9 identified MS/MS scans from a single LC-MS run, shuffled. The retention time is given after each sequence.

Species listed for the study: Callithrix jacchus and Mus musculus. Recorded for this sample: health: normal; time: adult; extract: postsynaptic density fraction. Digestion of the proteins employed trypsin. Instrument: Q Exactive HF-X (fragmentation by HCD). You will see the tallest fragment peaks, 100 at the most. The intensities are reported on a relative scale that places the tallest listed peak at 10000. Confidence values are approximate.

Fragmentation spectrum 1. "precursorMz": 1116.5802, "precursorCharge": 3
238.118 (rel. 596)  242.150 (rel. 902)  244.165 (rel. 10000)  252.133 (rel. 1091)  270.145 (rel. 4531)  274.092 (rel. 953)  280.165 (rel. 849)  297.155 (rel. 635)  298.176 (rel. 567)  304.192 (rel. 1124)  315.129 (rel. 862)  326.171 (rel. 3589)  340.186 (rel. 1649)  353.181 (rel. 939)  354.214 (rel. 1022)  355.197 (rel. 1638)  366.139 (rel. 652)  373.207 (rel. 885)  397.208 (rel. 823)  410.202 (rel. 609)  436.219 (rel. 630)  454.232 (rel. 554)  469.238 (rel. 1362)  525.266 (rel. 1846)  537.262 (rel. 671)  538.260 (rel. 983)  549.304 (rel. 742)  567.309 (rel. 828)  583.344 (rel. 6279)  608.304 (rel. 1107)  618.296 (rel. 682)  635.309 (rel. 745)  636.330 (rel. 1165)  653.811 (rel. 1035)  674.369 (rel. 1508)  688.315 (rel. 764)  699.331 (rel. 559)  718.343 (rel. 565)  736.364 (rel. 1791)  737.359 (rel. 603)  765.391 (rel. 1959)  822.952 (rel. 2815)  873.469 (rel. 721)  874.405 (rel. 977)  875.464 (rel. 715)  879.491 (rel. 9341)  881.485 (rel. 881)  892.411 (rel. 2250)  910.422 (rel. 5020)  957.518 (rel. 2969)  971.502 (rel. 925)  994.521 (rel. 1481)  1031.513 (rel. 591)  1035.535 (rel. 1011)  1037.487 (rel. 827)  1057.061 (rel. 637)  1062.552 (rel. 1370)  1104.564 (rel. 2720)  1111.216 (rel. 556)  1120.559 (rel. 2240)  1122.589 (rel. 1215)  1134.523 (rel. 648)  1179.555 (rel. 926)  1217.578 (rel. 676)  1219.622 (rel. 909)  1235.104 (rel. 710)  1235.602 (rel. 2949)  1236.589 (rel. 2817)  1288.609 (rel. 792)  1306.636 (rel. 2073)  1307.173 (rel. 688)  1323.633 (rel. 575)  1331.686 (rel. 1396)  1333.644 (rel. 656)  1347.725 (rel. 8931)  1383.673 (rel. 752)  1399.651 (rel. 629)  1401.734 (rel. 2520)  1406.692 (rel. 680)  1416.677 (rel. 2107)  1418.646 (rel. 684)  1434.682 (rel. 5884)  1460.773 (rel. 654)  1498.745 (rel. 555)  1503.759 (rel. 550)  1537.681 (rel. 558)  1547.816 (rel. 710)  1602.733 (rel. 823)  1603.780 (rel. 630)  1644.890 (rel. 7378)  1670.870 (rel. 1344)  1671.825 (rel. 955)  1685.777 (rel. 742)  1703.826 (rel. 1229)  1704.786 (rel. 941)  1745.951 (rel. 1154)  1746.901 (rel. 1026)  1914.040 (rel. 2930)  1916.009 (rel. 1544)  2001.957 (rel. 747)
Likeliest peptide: TPGPPSAQSSPIDAQPATPSLPQKDPAQPLEPK
Confidence: 95%
Annotated peaks:
244.17 → y_2 +PK
373.21 → y_3 +E
583.34 → y_5 +PL
879.49 → y_8 +PAQ
994.52 → y_9 +D
1347.73 → y_12 +PQK
674.37 → y_12^2
1547.82 → y_14 +SL
1644.89 → y_15 +P
822.95 → y_15^2
1745.95 → y_16 +T
873.47 → y_16^2
1914.04 → y_18 +PA
957.52 → y_18^2
1057.06 → y_20^2 +AQ
353.18 → b_4
537.26 → b_6 +PS
608.30 → b_7 +A
736.36 → b_8 +Q
910.42 → b_10 +SS
1120.56 → b_12 +PI
1235.60 → b_13 +D
1306.64 → b_14 +A
1434.68 → b_15 +Q
1703.83 → b_18 +PAT
1235.10 → b_25^2
355.20 → y_3-H2O
238.12 → b_3-H2O
718.34 → b_8-H2O
892.41 → b_10-H2O
1217.58 → b_13-H2O
1288.61 → b_14-H2O
1416.68 → b_15-H2O
1406.69 → a_15
252.13 → internal-PGP
270.15 → internal-PAT
280.17 → internal-SPI-H2O
297.16 → internal-AQP
298.18 → internal-SPI
315.13 → internal-DAQ
326.17 → internal-PID
340.19 → internal-PLE
354.21 → internal-PQK
397.21 → internal-PIDA
436.22 → internal-PGPPS
454.23 → internal-PATPS
469.24 → internal-PQKD
525.27 → internal-PIDAQ
567.31 → internal-PATPSL
636.33 → internal-PAQPLE
Recorded at 196.1 min

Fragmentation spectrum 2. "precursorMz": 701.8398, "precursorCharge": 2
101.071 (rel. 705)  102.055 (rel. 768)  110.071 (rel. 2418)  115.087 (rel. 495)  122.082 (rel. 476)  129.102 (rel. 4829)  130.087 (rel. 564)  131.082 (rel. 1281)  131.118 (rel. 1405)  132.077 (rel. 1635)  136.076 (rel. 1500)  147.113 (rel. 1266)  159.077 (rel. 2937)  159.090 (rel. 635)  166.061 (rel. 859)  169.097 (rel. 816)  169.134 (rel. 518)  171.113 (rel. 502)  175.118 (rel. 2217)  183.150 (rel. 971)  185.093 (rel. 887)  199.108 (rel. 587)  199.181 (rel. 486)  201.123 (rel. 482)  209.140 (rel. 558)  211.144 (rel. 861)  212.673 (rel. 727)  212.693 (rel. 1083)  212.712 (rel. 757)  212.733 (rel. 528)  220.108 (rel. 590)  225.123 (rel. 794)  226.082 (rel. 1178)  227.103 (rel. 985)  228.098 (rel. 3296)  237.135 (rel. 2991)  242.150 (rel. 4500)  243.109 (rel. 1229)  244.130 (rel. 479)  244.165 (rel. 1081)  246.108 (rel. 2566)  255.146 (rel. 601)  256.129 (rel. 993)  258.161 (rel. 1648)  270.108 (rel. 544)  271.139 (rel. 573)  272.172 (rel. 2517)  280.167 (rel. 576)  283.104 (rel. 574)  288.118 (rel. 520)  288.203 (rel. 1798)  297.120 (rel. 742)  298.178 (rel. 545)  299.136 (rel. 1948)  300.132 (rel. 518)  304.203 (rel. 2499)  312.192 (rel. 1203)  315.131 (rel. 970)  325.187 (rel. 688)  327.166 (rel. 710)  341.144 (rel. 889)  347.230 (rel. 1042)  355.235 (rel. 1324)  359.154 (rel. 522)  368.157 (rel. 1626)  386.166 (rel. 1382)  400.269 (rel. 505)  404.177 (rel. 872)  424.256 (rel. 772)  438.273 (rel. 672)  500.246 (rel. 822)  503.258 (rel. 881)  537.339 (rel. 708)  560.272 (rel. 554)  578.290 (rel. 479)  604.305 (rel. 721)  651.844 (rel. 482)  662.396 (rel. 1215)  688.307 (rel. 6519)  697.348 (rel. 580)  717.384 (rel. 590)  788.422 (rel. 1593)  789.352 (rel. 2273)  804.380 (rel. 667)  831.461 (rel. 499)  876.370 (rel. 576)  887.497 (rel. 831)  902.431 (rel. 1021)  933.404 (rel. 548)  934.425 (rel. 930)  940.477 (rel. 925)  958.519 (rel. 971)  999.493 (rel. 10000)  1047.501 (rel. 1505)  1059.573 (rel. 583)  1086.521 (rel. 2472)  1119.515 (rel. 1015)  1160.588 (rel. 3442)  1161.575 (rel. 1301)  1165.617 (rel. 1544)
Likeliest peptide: SASASPLTPC[+58.0055]SAPR
Confidence: 90%
Annotated peaks:
175.12 → y_1 +R
272.17 → y_2 +P
688.31 → y_6
789.35 → y_7 +T
902.43 → y_8 +L
999.49 → y_9 +P
500.25 → y_9^2
1086.52 → y_10 +S
159.08 → b_2 +SA
246.11 → b_3 +S
404.18 → b_5 +AS
255.15 → y_2-NH3
228.10 → b_3-H2O
299.14 → b_4-H2O
386.17 → b_5-H2O
697.35 → b_8-H2O
131.08 → a_2
256.13 → internal-ASP
312.19 → internal-PLT
Recorded at 140.4 min

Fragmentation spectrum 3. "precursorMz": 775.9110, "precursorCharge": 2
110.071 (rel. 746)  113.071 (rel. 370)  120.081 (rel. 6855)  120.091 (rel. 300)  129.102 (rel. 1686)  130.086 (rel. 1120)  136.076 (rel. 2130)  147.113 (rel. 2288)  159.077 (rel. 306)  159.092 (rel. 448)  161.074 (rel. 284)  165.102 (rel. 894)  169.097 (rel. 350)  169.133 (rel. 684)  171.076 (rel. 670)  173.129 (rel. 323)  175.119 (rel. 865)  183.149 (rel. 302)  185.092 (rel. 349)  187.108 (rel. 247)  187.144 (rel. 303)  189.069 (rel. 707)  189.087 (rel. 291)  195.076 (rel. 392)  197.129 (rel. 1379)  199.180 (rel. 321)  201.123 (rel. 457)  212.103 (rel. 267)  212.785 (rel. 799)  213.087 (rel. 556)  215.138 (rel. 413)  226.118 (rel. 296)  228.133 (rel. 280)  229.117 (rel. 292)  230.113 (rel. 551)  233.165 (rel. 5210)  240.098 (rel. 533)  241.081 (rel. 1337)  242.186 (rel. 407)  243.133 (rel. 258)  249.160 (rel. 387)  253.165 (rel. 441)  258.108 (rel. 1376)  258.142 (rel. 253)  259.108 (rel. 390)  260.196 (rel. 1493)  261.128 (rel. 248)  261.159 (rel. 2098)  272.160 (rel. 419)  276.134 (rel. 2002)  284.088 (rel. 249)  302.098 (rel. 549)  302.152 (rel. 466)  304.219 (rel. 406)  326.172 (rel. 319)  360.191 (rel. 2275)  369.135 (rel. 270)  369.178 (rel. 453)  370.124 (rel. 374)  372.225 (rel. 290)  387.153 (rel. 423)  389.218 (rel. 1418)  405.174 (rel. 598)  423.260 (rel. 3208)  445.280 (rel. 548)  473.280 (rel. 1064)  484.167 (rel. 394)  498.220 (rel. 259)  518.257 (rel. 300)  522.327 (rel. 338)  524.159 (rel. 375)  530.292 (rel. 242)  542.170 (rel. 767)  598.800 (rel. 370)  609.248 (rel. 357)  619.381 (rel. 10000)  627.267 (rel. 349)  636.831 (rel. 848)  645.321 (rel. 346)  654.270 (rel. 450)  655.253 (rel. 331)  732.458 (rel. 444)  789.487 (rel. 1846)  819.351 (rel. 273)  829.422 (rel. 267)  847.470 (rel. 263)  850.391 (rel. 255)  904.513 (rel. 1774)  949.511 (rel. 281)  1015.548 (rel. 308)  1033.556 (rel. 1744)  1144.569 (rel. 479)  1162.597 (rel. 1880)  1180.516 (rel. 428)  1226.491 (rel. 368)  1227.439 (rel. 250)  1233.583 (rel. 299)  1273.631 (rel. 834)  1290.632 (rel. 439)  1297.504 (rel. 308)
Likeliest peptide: LFQEEDGIPVYLK
Confidence: 99%
Annotated peaks:
147.11 → y_1 +K
260.20 → y_2 +L
423.26 → y_3 +Y
522.33 → y_4 +V
619.38 → y_5 +P
732.46 → y_6 +I
789.49 → y_7 +G
904.51 → y_8 +D
1033.56 → y_9 +E
1162.60 → y_10 +E
261.16 → b_2 +LF
389.22 → b_3 +Q
518.26 → b_4 +E
819.35 → b_7 +EDG
129.10 → y_1-H2O
130.09 → y_1-NH3
242.19 → y_2-H2O
1015.55 → y_9-H2O
636.83 → y_11-H2O^2
233.17 → a_2
169.13 → internal-PV-CO
197.13 → internal-PV
230.11 → internal-QE-CO
240.10 → internal-QE-H2O
258.11 → internal-QE
276.13 → internal-FQ
284.09 → internal-EDG-H2O
302.10 → internal-EDG
360.19 → internal-PVY
387.15 → internal-QEE
405.17 → internal-FQE
120.08 → Imm-F
136.08 → Imm-Y
Recorded at 207.4 min

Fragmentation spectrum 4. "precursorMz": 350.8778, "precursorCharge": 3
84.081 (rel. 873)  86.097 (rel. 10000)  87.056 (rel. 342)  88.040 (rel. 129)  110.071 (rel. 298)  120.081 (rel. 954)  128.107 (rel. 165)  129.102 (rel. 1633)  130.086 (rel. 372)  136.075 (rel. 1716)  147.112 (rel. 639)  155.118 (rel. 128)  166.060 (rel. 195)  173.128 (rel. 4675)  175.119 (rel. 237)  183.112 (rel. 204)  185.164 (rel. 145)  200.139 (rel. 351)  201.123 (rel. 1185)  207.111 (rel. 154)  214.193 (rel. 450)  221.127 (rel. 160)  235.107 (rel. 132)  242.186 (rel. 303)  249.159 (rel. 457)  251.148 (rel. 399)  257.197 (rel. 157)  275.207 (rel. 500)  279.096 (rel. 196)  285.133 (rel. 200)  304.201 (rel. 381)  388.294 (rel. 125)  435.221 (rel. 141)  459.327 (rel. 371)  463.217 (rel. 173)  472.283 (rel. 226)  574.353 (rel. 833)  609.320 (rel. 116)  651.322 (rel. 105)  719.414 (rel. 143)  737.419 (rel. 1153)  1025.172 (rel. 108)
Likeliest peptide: LSLYDALKK
Confidence: 99%
Annotated peaks:
147.11 → y_1 +K
275.21 → y_2 +K
388.29 → y_3 +L
459.33 → y_4 +A
574.35 → y_5 +D
737.42 → y_6 +Y
201.12 → b_2 +LS
129.10 → y_1-H2O
130.09 → y_1-NH3
257.20 → y_2-H2O
183.11 → b_2-H2O
173.13 → a_2
214.19 → internal-LK-CO
242.19 → internal-LK
279.10 → internal-YD
463.22 → internal-LYDA
84.08 → Imm-K-NH3
86.10 → Imm-L/I
88.04 → Imm-D
136.08 → Imm-Y
Recorded at 183.4 min

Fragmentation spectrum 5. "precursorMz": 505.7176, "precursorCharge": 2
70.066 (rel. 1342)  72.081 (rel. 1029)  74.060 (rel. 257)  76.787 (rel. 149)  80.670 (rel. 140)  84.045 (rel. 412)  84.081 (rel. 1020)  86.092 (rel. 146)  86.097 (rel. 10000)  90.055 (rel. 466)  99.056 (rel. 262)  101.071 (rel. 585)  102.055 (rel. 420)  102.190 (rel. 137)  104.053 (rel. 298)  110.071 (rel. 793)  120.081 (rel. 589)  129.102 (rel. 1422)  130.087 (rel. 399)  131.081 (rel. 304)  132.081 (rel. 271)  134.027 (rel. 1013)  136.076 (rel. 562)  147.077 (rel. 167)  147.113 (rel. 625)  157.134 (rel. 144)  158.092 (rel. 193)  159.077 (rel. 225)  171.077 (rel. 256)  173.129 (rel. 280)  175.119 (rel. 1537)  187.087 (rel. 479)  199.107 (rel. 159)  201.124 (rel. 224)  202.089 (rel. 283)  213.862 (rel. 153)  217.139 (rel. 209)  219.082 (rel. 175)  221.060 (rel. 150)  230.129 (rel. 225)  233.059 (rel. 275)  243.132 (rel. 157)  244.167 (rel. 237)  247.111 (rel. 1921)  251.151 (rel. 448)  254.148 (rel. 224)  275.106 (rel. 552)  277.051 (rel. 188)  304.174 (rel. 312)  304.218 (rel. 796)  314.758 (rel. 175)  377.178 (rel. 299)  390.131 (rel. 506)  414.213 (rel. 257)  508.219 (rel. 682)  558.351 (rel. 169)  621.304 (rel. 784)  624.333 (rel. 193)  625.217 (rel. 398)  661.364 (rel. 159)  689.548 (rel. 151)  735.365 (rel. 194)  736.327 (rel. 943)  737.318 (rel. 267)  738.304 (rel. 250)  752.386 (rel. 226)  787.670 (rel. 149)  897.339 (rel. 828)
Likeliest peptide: IC[+58.0055]DLMSDR
Confidence: 99%
Annotated peaks:
175.12 → y_1 +R
377.18 → y_3 +SD
508.22 → y_4 +M
621.30 → y_5 +L
736.33 → y_6 +D
897.34 → y_7 +C[+58.0055]
275.11 → b_2 +IC[+58.0055]
390.13 → b_3 +D
158.09 → y_1-NH3
247.11 → a_2
219.08 → internal-MS
277.05 → internal-C[+58.0055]D
86.10 → Imm-L/I
104.05 → Imm-M
Recorded at 154.7 min

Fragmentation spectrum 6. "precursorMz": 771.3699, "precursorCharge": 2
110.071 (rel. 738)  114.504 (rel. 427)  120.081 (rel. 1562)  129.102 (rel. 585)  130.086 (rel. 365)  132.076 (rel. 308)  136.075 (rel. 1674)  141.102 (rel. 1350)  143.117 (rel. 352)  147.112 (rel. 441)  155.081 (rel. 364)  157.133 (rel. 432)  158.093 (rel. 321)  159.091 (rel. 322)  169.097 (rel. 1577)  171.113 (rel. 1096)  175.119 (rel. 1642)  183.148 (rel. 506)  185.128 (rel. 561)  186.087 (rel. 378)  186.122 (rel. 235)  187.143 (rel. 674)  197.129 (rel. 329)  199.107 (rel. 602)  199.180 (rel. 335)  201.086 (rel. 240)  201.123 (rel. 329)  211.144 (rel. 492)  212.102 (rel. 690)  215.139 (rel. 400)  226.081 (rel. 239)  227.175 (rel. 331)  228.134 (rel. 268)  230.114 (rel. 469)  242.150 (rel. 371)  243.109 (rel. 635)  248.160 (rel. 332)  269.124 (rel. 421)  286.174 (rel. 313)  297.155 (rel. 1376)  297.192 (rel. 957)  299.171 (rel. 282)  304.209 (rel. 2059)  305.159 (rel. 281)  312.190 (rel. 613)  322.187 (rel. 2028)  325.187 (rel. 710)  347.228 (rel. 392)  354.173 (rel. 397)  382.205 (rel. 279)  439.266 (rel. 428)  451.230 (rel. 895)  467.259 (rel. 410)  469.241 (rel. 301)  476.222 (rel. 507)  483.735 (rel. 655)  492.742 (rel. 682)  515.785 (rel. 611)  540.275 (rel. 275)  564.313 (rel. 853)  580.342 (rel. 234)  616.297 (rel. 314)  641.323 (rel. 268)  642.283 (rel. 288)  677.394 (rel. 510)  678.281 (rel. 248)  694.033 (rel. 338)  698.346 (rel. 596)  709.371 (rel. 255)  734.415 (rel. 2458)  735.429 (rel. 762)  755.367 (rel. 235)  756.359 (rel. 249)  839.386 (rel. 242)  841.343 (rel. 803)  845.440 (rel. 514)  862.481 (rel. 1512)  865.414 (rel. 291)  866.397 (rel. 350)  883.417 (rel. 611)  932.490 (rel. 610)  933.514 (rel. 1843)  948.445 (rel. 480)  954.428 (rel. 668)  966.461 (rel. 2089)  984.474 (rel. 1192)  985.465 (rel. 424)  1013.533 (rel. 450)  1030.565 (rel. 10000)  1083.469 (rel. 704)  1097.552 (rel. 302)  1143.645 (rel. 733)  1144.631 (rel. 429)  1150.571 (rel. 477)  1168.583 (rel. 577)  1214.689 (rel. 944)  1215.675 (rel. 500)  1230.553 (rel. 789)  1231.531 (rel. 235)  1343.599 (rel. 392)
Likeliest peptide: TPLFEIYSDWDR
Confidence: 99%
Annotated peaks:
175.12 → y_1 +R
476.22 → y_3 +WD
678.28 → y_5 +SD
841.34 → y_6 +Y
954.43 → y_7 +I
1083.47 → y_8 +E
199.11 → b_2 +TP
312.19 → b_3 +L
158.09 → y_1-NH3
171.11 → a_2
120.08 → Imm-F
136.08 → Imm-Y
159.09 → Imm-W
Recorded at 219.8 min

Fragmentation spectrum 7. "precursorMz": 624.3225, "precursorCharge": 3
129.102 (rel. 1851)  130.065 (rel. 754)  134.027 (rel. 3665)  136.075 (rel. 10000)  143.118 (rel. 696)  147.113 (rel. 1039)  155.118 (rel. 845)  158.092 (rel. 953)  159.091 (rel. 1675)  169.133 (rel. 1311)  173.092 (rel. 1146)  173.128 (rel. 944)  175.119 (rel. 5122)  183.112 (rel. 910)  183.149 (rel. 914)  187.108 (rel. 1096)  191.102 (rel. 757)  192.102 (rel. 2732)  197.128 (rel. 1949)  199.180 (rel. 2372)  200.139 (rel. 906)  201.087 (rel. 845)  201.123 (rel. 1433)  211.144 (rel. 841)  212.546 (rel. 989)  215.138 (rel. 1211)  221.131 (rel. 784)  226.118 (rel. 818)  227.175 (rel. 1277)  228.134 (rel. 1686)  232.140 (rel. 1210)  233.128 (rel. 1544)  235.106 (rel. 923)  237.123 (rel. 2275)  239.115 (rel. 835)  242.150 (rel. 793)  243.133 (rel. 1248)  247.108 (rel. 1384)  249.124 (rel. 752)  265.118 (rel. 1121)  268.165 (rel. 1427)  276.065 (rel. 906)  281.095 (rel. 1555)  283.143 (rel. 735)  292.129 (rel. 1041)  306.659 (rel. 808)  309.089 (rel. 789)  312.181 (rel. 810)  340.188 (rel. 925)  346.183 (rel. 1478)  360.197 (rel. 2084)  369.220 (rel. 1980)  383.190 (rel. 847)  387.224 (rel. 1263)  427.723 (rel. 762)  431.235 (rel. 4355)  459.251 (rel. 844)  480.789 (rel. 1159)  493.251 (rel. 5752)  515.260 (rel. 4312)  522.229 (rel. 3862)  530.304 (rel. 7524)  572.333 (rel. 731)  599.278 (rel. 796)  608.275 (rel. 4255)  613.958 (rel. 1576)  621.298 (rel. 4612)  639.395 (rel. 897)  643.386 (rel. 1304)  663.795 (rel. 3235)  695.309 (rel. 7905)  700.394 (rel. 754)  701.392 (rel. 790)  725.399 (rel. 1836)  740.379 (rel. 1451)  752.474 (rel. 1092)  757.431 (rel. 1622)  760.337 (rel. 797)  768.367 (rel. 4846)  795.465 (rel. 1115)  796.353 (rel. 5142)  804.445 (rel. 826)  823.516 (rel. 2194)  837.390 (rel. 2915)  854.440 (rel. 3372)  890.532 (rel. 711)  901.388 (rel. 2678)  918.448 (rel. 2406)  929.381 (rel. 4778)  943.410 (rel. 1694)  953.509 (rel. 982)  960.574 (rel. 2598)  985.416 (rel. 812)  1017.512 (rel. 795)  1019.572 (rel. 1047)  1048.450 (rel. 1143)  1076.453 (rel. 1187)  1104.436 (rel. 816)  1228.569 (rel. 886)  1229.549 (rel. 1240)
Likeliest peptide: HTYLPLEVC[+58.0055]NIVAGQR
Confidence: 99%
Annotated peaks:
175.12 → y_1 +R
360.20 → y_3 +GQ
431.24 → y_4 +A
530.30 → y_5 +V
643.39 → y_6 +I
757.43 → y_7 +N
918.45 → y_8 +C[+58.0055]
1017.51 → y_9 +V
239.12 → b_2 +HT
515.26 → b_4 +YL
306.66 → b_5^2 +P
725.40 → b_6 +L
854.44 → b_7 +E
427.72 → b_7^2
953.51 → b_8 +V
1228.57 → b_10 +C[+58.0055]N
158.09 → y_1-NH3
228.13 → internal-VAG
340.19 → internal-PLE
136.08 → Imm-Y
Recorded at 211.0 min

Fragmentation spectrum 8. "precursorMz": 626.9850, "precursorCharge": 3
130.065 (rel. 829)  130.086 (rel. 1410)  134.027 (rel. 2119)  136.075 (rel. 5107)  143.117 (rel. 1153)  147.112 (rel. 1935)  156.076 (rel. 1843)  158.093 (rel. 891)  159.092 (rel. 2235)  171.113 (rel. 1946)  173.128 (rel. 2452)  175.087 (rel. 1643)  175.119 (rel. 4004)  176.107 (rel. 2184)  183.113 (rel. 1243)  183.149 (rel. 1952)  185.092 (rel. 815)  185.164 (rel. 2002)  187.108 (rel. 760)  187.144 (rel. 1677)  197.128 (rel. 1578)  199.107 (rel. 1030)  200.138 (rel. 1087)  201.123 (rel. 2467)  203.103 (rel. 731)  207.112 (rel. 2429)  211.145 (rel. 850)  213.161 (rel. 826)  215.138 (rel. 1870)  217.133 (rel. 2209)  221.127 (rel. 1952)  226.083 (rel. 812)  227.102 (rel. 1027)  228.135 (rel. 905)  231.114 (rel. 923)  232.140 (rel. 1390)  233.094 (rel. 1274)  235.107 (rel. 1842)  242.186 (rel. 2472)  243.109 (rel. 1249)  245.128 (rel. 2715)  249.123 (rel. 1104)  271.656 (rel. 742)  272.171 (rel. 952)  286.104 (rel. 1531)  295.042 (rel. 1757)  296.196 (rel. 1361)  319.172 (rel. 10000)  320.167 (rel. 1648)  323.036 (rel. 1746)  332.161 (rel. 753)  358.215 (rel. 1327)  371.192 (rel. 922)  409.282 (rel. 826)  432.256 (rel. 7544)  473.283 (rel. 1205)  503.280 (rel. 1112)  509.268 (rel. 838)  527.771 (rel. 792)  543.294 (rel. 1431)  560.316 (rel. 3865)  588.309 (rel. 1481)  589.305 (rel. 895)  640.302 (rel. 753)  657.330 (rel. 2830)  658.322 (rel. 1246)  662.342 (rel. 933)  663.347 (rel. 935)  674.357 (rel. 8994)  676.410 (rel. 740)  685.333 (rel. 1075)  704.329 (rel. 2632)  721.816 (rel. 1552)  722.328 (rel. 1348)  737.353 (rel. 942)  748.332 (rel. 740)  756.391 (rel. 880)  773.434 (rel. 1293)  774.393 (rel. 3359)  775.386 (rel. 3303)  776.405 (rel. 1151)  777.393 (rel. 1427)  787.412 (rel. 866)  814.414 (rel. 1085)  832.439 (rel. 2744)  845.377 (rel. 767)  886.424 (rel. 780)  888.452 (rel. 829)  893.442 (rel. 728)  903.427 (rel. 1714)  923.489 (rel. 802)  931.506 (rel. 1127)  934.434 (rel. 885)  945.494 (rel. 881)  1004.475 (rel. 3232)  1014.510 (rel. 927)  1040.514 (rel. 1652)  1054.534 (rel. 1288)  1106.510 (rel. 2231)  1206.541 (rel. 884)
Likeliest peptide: LKPFLGSSDC[+58.0055]VNQISGR
Confidence: 99%
Annotated peaks:
175.12 → y_1 +R
232.14 → y_2 +G
319.17 → y_3 +S
432.26 → y_4 +I
560.32 → y_5 +Q
674.36 → y_6 +N
773.43 → y_7 +V
934.43 → y_8 +C[+58.0055]
242.19 → b_2 +LK
945.49 → b_9
1106.51 → b_10 +C[+58.0055]
158.09 → y_1-NH3
543.29 → y_5-NH3
271.66 → y_5-H2O^2
657.33 → y_6-NH3
756.39 → y_7-NH3
358.22 → internal-PFL
Recorded at 194.8 min

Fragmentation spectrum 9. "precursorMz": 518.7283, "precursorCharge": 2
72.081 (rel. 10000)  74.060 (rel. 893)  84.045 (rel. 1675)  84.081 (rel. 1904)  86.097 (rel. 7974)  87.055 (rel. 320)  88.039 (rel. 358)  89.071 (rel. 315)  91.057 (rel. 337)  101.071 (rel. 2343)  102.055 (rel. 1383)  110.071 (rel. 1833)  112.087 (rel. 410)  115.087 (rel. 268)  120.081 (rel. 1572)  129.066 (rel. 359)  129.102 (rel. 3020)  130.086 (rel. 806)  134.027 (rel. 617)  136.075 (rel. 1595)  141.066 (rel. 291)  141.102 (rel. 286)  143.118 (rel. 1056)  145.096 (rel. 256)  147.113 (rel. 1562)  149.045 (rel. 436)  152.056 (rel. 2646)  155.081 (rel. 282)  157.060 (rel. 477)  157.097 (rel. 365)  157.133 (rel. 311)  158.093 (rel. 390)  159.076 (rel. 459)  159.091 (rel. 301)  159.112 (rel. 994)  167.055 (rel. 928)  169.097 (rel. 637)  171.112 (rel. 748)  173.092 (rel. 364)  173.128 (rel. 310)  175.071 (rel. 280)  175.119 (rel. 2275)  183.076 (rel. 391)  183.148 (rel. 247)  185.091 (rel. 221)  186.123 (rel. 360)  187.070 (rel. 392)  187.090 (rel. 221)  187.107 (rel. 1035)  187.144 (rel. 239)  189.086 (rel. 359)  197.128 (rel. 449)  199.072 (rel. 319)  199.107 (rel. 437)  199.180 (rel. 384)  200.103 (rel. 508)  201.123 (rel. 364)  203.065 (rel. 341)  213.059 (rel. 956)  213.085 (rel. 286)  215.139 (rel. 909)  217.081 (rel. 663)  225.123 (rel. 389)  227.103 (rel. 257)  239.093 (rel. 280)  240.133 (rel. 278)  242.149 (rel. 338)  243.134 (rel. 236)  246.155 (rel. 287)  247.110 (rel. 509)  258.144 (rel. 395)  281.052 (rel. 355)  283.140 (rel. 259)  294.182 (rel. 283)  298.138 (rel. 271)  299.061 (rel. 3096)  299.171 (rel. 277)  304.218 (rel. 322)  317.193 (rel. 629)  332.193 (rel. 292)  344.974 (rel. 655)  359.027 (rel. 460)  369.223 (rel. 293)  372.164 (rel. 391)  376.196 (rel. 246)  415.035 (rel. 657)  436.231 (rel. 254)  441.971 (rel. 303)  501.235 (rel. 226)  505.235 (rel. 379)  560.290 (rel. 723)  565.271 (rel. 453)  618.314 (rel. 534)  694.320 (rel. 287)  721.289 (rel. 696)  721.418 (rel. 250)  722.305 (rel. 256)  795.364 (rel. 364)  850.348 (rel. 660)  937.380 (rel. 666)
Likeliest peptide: VSEC[+58.0055]GWAAR
Confidence: 99%
Annotated peaks:
175.12 → y_1 +R
246.16 → y_2 +A
317.19 → y_3 +A
560.29 → y_5 +GW
850.35 → y_7 +EC[+58.0055]
937.38 → y_8 +S
187.11 → b_2 +VS
158.09 → y_1-NH3
169.10 → b_2-H2O
298.14 → b_3-H2O
159.11 → a_2
72.08 → Imm-V
84.05 → Imm-E-H2O
102.06 → Imm-E
112.09 → Imm-R-NH3
159.09 → Imm-W
Recorded at 125.0 min